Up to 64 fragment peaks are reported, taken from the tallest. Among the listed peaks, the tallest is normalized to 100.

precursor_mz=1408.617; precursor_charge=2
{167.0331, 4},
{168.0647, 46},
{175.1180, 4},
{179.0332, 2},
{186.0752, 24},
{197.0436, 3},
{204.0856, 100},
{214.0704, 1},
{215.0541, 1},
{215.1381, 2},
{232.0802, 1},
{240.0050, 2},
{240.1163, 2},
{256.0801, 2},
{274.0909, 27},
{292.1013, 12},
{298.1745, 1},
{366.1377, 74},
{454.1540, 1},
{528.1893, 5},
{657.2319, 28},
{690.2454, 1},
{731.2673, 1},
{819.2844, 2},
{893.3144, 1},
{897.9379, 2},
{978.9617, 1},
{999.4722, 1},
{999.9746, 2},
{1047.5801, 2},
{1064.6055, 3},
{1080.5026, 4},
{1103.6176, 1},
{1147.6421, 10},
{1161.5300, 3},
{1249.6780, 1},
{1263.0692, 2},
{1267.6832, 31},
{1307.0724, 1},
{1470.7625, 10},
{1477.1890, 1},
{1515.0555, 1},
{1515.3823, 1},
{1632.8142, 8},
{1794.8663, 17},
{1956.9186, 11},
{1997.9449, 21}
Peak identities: 168.0647 [oxonium HexNAc-2H2O], 175.1180 [y1], 186.0752 [oxonium HexNAc-H2O], 204.0856 [oxonium HexNAc], 215.1381 [b2], 274.0909 [oxonium NeuAc-H2O], 292.1013 [oxonium NeuAc], 298.1745 [b3-H2O], 366.1377 [oxonium HexHexNAc], 528.1893 [oxonium Hex2HexNAc], 657.2319 [oxonium HexHexNAcNeuAc], 897.9379 [Y4^2], 978.9617 [Y5^2], 1064.6055 [Y0], 1267.6832 [Y1], 1470.7625 [Y2], 1632.8142 [Y3], 1794.8663 [Y4], 1956.9186 [Y5]
Likeliest peptide: TLTLFN(HexNAc4Hex4NeuAc1)VTR (90%)
PTMs: an N-glycan of composition HexNAc4Hex4NeuAc1 on N6
Chemical formula: C115H190N18O62
Theoretical neutral mass: 2815.2268 Da
Bonds covered: 2 of 8
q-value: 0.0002
Residues the ladder does not order: T1-L2, T3-T8

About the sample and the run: The digesting enzyme was trypsin. Fragmentation technique: HCD.